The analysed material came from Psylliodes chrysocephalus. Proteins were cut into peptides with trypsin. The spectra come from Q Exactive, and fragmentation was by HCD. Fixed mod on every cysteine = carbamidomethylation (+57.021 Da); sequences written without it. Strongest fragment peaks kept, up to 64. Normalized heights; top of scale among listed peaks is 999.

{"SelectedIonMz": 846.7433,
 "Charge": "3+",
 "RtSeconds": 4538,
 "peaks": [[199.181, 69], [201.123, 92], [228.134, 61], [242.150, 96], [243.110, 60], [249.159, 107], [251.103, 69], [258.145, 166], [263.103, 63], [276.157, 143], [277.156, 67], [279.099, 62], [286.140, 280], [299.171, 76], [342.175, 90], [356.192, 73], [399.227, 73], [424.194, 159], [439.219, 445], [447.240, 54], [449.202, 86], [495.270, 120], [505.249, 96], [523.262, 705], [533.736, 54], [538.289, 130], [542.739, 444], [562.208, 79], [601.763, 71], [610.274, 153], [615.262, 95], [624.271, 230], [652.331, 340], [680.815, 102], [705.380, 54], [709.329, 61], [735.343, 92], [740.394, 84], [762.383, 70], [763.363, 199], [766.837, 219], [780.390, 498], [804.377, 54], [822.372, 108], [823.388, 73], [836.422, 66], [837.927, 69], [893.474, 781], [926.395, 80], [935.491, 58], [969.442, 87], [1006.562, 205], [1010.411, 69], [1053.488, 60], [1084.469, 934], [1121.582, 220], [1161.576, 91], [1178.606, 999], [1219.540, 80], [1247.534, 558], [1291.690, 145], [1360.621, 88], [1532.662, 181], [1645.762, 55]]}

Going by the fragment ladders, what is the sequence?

The precursor ion at m/z 846.7433 carries charge 3+, so its neutral mass is 2537.208 Da.

Starting from water plus a proton (19.018), the y series reads from the C-terminus:
y2 276.157: +257.139 = perhaps E + K, or R + T (order unknown)
y3 439.219: +163.062 = Y
y4 538.289: +99.070 = V
y5 652.331: +114.042 = N
y6 780.390: +128.059 = Q
y7 893.474: +113.084 = L/I
y8 1006.562: +113.088 = L/I
y9 1121.582: +115.020 = D
y10 1178.606: +57.024 = G
y11 1291.690: +113.084 = L/I
The whole peptide (MH+) lies 1246.53 above the last y ion, matching a gap, left open

b ions read from the N-terminal end; the starting point is a proton (1.007):
b(n) 424.194: +423.187 = a gap, left open
b(n) 523.262: +99.068 = V
b(n) 735.343: +212.081 = perhaps D + P (order unknown)
b(n) 822.372: +87.029 = S
b(n) 969.442: +147.070 = F
b(n) 1084.469: +115.027 = D
b(n) 1247.534: +163.065 = Y
b(n) 1360.621: +113.087 = L/I
b(n) 1532.662: +172.041 = perhaps D + G (order unknown)
b(n) 1645.762: +113.100 = L/I

Partial sequence: <423.187>V<212.081>SFDYLGDLLQNVY<257.139>. Any L could be I.

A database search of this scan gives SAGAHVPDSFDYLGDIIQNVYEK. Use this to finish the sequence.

423.187 = SAGAH (calculated 423.187)
212.081 = PD (calculated 212.080)
257.139 = EK (calculated 257.138)
Its calculated mass is 2537.207 Da, and the precursor gives 2537.208.

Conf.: 0.99
Matched peaks:
276.157 y2
439.219 y3
538.289 y4
652.331 y5
780.390 y6
893.474 y7
447.240 y7++
1006.562 y8
1121.582 y9
1178.606 y10
1291.690 y11
424.194 b5
523.262 b6
735.343 b8
822.372 b9
969.442 b10
1084.469 b11
542.739 b11++
1247.534 b12
624.271 b12++
1360.621 b13
680.815 b13++
709.329 b14++
1532.662 b15
766.837 b15++
1645.762 b16
258.145 y2-H2O
762.383 y6-H2O
763.363 y6-NH3
495.270 y8-NH3++
1161.576 y10-NH3
505.249 b6-H2O
533.736 b11-H2O++
615.262 b12-H2O++
1219.540 a12
242.150 int. IQ
243.110 int. QN
249.159 int. YL-CO
251.103 int. DY-CO
263.103 int. FD
277.156 int. YL
279.099 int. DY
286.140 int. LGD
342.175 int. QNV
356.192 int. IQN
399.227 int. LGDI
449.202 int. DYLG